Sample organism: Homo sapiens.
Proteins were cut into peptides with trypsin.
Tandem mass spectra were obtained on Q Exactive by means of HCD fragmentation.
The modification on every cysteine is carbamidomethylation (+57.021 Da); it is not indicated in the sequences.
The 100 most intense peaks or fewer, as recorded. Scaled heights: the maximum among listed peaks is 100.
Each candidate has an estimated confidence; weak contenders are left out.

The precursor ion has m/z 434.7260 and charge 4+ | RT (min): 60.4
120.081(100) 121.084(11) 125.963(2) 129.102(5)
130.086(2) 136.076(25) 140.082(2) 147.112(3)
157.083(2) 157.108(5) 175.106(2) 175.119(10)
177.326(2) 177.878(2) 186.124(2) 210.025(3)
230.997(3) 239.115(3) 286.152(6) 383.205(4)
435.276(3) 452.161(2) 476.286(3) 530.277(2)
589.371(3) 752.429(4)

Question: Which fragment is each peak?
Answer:
m/z 175.119: y1
m/z 476.286: y4
m/z 589.371: y5
m/z 752.429: y6
m/z 286.152: b2
m/z 383.205: b3
m/z 530.277: b4
m/z 157.108: y1-H2O
m/z 186.124: y3-H2O++
m/z 239.115: TH internal
m/z 120.081: imm(F)
m/z 136.076: imm(Y)
m/z 121.084: imm(F) isotope

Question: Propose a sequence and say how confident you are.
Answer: REPFTDTHYLSLTR (confident)

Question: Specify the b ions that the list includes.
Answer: b2, b3 and b4.